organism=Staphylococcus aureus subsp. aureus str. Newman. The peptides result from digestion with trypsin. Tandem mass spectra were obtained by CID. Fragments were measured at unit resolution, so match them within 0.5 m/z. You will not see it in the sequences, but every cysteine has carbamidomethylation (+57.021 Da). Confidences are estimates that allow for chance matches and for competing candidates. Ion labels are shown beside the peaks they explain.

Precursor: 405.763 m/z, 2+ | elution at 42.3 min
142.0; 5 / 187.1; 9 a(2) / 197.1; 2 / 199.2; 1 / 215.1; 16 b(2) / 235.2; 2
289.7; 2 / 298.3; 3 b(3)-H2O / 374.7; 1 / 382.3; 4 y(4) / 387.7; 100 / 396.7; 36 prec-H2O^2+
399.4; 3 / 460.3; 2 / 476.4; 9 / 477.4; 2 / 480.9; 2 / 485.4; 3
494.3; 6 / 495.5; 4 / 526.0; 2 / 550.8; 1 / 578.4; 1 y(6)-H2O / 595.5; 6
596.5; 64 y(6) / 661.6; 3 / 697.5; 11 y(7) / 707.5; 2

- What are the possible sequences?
  ITTIGGIK[Label:13C(6)15N(2)] [99%]